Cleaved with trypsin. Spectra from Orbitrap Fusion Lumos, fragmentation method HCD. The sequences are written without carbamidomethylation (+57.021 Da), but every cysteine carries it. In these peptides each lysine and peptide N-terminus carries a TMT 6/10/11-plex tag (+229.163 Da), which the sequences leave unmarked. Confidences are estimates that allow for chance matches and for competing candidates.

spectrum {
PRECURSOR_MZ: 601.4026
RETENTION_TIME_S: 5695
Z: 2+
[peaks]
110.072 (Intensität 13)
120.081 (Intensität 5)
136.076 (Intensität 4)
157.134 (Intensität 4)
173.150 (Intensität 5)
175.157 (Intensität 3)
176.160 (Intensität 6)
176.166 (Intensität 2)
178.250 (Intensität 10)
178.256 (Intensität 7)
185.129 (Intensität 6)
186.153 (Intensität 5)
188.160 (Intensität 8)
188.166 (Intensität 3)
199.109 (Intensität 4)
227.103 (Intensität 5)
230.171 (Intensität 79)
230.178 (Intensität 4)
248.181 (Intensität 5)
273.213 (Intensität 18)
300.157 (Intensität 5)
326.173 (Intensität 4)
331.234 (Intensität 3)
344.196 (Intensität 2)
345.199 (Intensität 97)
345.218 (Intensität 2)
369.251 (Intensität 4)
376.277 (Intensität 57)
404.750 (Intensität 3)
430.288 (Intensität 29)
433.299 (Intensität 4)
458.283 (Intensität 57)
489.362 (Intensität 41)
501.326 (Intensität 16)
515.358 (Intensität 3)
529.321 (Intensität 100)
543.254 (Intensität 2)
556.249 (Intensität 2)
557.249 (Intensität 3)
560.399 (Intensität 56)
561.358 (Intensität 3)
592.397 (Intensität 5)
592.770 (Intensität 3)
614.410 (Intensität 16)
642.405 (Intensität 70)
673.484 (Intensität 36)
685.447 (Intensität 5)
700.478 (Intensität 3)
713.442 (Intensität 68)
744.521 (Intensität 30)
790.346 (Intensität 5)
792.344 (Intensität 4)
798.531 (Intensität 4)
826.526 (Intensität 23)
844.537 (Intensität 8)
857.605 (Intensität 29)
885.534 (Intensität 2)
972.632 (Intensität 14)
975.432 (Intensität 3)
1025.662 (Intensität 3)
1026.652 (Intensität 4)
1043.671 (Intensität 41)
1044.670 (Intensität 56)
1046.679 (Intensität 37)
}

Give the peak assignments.
376.277 y1, 489.362 y2, 560.399 y3, 673.484 y4, 744.521 y5, 857.605 y6, 345.199 b1, 458.283 b2, 529.321 b3, 642.405 b4, 713.442 b5, 826.526 b6, 430.288 a2, 501.326 a3, 614.410 a4, 685.447 a5, 798.531 a6, 592.397 precursor-H2O 2+, 157.134 internal LA-CO, 185.129 internal LA, 369.251 internal LALA, 230.171 whole tag

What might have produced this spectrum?
DLALALK [almost certain, 99%]

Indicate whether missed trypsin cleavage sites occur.
No, none.

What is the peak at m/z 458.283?
That peak, m/z 458.283, is b2: the first 2 residues (DL), charge 1+.